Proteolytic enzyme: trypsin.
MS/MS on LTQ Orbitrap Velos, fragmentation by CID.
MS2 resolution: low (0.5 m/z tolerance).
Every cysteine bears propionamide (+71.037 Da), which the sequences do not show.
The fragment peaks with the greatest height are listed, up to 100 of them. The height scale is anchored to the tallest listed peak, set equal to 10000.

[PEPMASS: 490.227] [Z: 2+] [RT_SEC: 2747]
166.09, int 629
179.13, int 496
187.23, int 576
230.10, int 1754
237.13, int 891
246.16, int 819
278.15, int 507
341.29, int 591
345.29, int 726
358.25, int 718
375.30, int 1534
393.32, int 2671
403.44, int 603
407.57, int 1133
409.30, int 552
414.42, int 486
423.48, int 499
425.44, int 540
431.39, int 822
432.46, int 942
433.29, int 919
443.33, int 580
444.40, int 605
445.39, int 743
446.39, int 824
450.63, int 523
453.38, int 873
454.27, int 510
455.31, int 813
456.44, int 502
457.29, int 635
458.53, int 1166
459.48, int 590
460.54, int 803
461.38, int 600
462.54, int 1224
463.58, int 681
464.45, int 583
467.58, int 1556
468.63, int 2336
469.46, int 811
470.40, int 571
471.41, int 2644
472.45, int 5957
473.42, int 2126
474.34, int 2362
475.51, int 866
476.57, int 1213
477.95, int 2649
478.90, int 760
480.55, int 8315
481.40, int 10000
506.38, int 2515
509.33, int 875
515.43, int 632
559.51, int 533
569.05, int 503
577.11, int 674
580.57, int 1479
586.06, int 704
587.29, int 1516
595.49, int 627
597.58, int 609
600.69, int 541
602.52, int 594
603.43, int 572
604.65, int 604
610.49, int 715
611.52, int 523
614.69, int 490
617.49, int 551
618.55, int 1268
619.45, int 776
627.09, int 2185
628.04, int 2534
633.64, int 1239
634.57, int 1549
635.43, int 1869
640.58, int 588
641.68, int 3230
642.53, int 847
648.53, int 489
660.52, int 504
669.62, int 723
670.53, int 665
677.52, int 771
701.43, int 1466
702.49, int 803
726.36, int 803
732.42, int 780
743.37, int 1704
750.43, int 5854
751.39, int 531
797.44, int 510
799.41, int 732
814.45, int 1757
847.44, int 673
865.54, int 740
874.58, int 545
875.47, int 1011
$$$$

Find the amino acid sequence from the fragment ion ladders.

Precursor: m/z 490.227; charge: 2+; neutral mass: 978.439 Da.

y ladder from the C-terminus, baseline water + proton = 19.018:
y1 166.09: +147.07 = F
y2 237.13: +71.04 = A
y3 393.32: +156.19 = R
y4 506.38: +113.06 = L/I
y5 635.43: +129.05 = E
y6 750.43: +115.00 = D
y7 865.54: +115.11 = D
Difference between MH+ and the last y ion: 113.91 = N

b-ion series, N-terminus onward, starting at 1.007 (a proton):
b2 230.10: +229.09 = maybe D + N, or K/Q + T; order not shown
b3 345.29: +115.19 = D
b4 474.34: +129.05 = E
b5 587.29: +112.95 = L/I
b6 743.37: +156.08 = R
b7 814.45: +71.08 = A
Whole peptide (MH+, less water) minus the last b ion: 146.99 = F

The peptide comes out as NDDELRAF, calculated mass 978.441 Da. The masses do not tell L from I, so that choice is not read from the ladders.

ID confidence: 99%
Assigned peaks: y1 (166.09), b2 (230.10), y2 (237.13), b3 (345.29), y3-H2O (375.30), y3 (393.32), b4 (474.34), b4 isotope (475.51), precursor-H2O++ (481.40), y4 (506.38), b5 (587.29), y5-H2O (617.49), y5 (635.43), b6-NH3 (726.36), y6-H2O (732.42), b6 (743.37), y6 (750.43), y6 isotope (751.39), b7-NH3 (797.44), b7 (814.45), y7-H2O (847.44), y7 (865.54)